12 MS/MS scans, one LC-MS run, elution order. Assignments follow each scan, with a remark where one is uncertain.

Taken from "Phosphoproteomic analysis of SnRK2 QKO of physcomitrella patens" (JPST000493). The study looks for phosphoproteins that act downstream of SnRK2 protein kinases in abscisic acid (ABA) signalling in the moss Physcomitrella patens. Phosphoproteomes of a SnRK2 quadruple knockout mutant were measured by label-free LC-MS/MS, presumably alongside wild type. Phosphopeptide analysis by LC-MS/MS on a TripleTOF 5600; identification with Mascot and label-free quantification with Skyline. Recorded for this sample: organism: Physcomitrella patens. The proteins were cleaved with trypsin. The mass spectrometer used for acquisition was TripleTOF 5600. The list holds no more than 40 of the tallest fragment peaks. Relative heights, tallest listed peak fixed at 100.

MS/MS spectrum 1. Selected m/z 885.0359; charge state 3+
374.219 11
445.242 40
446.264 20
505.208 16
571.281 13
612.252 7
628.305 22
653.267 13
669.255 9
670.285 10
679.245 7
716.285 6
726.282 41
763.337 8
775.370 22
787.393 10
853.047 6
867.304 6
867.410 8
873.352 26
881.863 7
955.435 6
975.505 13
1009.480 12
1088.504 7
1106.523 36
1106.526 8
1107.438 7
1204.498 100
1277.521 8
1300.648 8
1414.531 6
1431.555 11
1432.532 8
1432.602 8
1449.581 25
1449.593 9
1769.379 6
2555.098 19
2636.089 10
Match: NSSSFFGNSSFDATPSFFGGS[Phospho]PGGSK [90%]
Elemental formula: C114H158N29O43P
Bonds covered: 9 of 25
Fragment matches:
y5: 445.242
b5-H2O: 505.208
y7-H3PO4: 571.281
y8-H3PO4: 628.305
y13^2: 653.267
y7: 669.255
b6: 670.285
y8: 726.282
y9-H3PO4: 775.370
y9: 873.352
y11-H3PO4: 1009.480
y12-H3PO4: 1106.526
y11: 1107.438
y12: 1204.498
b12: 1277.521
b14-H2O: 1431.555
b14: 1449.593

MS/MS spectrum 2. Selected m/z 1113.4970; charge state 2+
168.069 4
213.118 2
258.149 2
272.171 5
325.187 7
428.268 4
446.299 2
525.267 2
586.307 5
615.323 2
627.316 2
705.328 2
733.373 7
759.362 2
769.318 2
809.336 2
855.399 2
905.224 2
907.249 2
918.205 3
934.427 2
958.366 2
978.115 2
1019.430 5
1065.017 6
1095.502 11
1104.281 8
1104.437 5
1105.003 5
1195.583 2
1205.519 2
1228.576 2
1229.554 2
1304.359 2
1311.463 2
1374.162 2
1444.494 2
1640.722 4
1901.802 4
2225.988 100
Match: NPIGGFFSGGLFGSTSSSSS[Phospho]PR [30%]; else NPIGGFFSGGLFGSTSSS[Phospho]SSPR [5%]; else NPIGGFFSGGLFGSTSS[Phospho]SSSPR [5%]
Localization is not certain.
Fragment matches, assuming the first:
y2: 272.171
b3: 325.187
b6: 586.307
b7: 733.373
b10: 934.427
y9-NH3: 958.366
p-NH3^2: 1105.003
y16: 1640.722
y19: 1901.802
p: 2225.988

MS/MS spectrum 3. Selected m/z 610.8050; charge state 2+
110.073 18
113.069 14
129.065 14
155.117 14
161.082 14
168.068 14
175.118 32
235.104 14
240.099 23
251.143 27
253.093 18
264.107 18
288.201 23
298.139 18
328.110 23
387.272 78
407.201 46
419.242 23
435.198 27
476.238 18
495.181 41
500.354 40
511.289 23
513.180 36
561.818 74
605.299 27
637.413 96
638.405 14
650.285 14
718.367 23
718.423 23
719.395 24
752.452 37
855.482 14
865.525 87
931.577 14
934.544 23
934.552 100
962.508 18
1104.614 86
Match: TSS[Phospho]LDHIVLR [55%]; else TS[Phospho]SLDHIVLR [35%]; else T[Phospho]SSLDHIVLR [5%]
Localization is not certain.
Fragment matches, assuming the first:
immonium H: 110.073
y1: 175.118
int DH: 253.093
y2: 288.201
y3: 387.272
y4: 500.354
y9-H3PO4^2: 511.289
p-H3PO4^2: 561.818
y5: 637.413
y7: 865.525
y8-H3PO4: 934.544

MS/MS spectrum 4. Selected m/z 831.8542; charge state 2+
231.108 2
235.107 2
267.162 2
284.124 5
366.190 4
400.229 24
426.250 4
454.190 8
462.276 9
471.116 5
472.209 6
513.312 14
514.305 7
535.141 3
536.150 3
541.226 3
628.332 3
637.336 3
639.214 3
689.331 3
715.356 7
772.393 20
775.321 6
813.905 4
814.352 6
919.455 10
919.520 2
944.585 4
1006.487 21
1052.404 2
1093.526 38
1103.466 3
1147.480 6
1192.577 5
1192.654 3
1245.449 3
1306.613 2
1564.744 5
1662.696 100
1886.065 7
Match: TS[Phospho]SDVSSFGSDLPQR [45%]; else TSS[Phospho]DVSSFGSDLPQR [30%]; else T[Phospho]SSDVSSFGSDLPQR [25%]
Localization is not certain.
Fragment matches, assuming the first:
int SF: 235.107
y3: 400.229
b4: 471.116
b5-H3PO4: 472.209
y4: 513.312
y5: 628.332
b6-H2O: 639.214
y13-NH3^2: 689.331
y7: 772.393
y8: 919.455
y9: 1006.487
b11-H3PO4: 1052.404
y10: 1093.526
y11: 1192.577
b12-H2O: 1245.449
p: 1662.696

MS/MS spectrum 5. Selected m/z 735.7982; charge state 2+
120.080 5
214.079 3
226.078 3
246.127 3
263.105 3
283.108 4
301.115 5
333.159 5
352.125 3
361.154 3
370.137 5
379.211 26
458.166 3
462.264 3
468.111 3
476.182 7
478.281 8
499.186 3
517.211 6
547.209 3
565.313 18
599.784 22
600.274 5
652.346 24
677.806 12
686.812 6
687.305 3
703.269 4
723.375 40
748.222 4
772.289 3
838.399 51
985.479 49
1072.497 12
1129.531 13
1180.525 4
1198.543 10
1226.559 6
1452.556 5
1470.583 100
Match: SSS[Phospho]GSFDASSVGFR [90%]; else SS[Phospho]SGSFDASSVGFR [5%]
Localization is not certain.
Elemental formula: C58H88N17O26P
Bonds covered: 9 of 13
Fragment matches, assuming the first:
immonium F: 120.080
int FD: 263.105
b4-H3PO4: 301.115
y3: 379.211
b5-H2O: 468.111
y4: 478.281
y5: 565.313
y12-H3PO4^2: 599.784
y6: 652.346
p-H3PO4^2: 686.812
y7: 723.375
b7: 748.222
y8: 838.399
y9: 985.479
y10: 1072.497
y11: 1129.531
y12-H3PO4: 1198.543

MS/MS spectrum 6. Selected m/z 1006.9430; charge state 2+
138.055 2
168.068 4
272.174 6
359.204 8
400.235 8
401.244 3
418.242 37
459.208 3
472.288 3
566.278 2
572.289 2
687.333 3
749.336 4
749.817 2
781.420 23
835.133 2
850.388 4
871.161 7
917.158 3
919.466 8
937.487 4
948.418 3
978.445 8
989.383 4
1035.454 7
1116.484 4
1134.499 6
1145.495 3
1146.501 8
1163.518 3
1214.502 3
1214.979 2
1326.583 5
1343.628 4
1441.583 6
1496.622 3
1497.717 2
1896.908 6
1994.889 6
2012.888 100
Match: LSEELDYQSS[Phospho]PPDLSPR [98%]
Elemental formula: C83H130N21O35P
Bonds covered: 10 of 16
Fragment matches:
y2: 272.174
y3: 359.204
b4: 459.208
y4: 472.288
b5: 572.289
b6: 687.333
y7: 781.420
b7: 850.388
y9-H3PO4: 937.487
y8: 948.418
b8: 978.445
y9: 1035.454
b10-H3PO4: 1134.499
y10-H2O: 1145.495
y10-NH3: 1146.501
y10: 1163.518
y11: 1326.583
y12-H3PO4: 1343.628
y12: 1441.583
p: 2012.888

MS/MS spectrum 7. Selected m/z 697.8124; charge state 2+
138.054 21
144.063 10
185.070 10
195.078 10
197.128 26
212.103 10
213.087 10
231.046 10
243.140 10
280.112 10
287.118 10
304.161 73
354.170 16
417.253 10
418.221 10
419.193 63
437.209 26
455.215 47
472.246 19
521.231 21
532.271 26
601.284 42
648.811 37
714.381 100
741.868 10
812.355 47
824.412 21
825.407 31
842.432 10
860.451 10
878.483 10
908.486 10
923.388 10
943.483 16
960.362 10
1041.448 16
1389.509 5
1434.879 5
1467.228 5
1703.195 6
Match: [Gln->pyro-Glu]-QIETQLS[Phospho]LDER [99%]
Elemental formula: C55H92N15O25P
Bonds covered: 6 of 10
Fragment matches:
a2: 197.128
y2: 304.161
b3: 354.170
y3: 419.193
b4-H2O: 437.209
b4: 455.215
y8-H3PO4^2: 472.246
y8^2: 521.231
y4: 532.271
y5-H3PO4: 601.284
y6-H3PO4: 714.381
y6: 812.355
y7-H3PO4: 842.432
y7-NH3: 923.388
y8-H3PO4: 943.483
y8: 1041.448

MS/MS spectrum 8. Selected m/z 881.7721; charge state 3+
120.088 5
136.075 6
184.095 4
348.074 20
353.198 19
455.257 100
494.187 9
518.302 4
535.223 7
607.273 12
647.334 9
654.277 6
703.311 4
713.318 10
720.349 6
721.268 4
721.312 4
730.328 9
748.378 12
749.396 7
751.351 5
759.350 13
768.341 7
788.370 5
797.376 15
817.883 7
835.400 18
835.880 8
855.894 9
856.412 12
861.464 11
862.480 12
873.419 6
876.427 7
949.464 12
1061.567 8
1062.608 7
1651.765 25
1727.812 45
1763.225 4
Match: SDYQLIDISEDGFVSLLTENGVTK [90%]
Elemental formula: C116H183N27O43
Bonds covered: 9 of 23
Fragment matches:
immonium Y: 136.075
b4: 494.187
y5: 518.302
b5: 607.273
y6: 647.334
b6: 720.349
y7: 748.378
b7: 835.400
y8: 861.464
y10: 1061.567
b15-H2O: 1651.765

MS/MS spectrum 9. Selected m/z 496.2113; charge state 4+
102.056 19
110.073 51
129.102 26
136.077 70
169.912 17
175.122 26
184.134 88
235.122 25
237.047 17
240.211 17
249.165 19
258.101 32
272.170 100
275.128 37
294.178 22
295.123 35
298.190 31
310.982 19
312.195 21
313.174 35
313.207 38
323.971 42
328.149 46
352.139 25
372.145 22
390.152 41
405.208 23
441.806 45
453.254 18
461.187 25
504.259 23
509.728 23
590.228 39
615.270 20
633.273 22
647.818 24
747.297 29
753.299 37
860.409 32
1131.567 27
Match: HHDAEYINDREYS[Phospho]PR [99%]
Elemental formula: C81H117N26O31P
Bonds covered: 7 of 14
Fragment matches:
immonium E: 102.056
immonium H: 110.073
immonium Y: 136.077
y1: 175.122
y2: 272.170
b2: 275.128
b3-H2O: 372.145
b3: 390.152
b4: 461.187
y4-H3PO4: 504.259
b5: 590.228
y9^2: 615.270
y10-H3PO4^2: 647.818
b6: 753.299
y9-H3PO4: 1131.567

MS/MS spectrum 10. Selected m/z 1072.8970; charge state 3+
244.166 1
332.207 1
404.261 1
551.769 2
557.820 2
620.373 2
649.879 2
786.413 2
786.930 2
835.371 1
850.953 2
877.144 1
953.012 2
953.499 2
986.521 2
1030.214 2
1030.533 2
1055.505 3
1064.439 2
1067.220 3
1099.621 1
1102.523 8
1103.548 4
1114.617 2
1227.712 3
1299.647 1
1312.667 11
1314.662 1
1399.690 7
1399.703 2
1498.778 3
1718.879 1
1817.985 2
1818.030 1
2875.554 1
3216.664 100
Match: KPPPVTPPTQAIAADSFVSPLPGIHSISS[Phospho]PK [60%]; else KPPPVTPPTQAIAADSFVSPLPGIHS[Phospho]ISSPK [15%]; else KPPPVTPPTQAIAADSFVSPLPGIHSIS[Phospho]SPK [15%]
Localization is not certain.
Fragment matches, assuming the first:
y2: 244.166
y10^2: 551.769
b11^2: 557.820
b6: 620.373
b13^2: 649.879
y7: 835.371
b17-H2O^2: 850.953
b19^2: 953.012
p-NH3^3: 1067.220
y10: 1102.523
b11: 1114.617
b12: 1227.712
y12: 1312.667
y13: 1399.703
y14: 1498.778
b18: 1817.985
b29-H3PO4: 2875.554
p: 3216.664

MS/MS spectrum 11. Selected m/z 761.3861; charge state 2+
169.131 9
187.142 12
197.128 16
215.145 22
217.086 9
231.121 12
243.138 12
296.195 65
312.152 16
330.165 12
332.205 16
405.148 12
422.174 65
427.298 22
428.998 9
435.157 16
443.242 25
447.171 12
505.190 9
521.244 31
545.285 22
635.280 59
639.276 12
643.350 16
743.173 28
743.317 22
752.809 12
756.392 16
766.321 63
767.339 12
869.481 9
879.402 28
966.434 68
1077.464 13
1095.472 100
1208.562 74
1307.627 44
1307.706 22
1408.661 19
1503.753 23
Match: ITVIESLMNVC[Carbamidomethyl]DK [99%]
Elemental formula: C64H112N16O22S2
Bonds covered: 10 of 12
Fragment matches:
a2: 187.142
b2-H2O: 197.128
b3-H2O: 296.195
int IES: 330.165
y3-NH3: 405.148
y3: 422.174
b4: 427.298
int MNVC[Carbamidomethyl]: 505.190
y4: 521.244
y5: 635.280
y6: 766.321
b8-H2O: 869.481
y7: 879.402
y8: 966.434
y9-H2O: 1077.464
y9: 1095.472
y10: 1208.562
y11: 1307.627
y12: 1408.661

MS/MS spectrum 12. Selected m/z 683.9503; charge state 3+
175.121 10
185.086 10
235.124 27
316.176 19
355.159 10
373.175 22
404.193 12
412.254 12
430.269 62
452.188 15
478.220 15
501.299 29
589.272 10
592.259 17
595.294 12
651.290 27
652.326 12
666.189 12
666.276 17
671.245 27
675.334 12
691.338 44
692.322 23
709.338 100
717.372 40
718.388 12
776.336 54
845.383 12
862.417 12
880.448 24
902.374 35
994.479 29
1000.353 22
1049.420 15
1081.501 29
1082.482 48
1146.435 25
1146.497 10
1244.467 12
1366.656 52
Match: HPVFNGGPPM[Oxidation]GS[Phospho]PSNGMDR [99%]
Elemental formula: C82H125N26O30PS2
Bonds covered: 8 of 18
Fragment matches:
y1: 175.121
b3-H2O: 316.176
y5: 592.259
b5: 595.294
p-H3PO4^3: 651.290
b6: 652.326
y12^2: 671.245
b7-H2O: 691.338
b7-NH3: 692.322
b7: 709.338
y7: 776.336
y9-H3PO4: 902.374
y9: 1000.353
y10-H3PO4: 1049.420
y11: 1244.467